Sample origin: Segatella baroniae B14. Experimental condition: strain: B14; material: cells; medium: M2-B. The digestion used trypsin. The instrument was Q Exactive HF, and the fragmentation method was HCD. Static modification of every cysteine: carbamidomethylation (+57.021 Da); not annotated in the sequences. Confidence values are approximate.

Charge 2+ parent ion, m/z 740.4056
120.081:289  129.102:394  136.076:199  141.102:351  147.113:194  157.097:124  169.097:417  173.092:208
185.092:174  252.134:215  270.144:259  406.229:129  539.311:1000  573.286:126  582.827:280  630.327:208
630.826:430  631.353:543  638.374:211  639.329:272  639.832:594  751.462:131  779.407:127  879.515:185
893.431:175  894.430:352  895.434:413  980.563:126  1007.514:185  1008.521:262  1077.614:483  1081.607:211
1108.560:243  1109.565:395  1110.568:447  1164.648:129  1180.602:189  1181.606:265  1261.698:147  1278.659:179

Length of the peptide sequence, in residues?
Residue count: 15.

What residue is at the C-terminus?
Arginine, i.e. R.

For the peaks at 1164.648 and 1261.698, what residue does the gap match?
The difference is 97.050, which corresponds to proline (P), residue mass 97.053.

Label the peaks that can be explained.
638.374: y6, 751.462: y7 +L, 879.515: y9 +GA, 980.563: y10 +T, 1077.614: y11 +P, 539.311: y11^2, 1164.648: y12 +S, 582.827: y12^2, 1261.698: y13 +P, 631.353: y13^2, 120.081: imm. F

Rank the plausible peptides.
FAPSPTGALHIGGVR (prob. 0.99)

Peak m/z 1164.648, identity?
The ion y12 accounts for m/z 1164.648: the last 12 residues (SPTGALHIGGVR), charge 1+.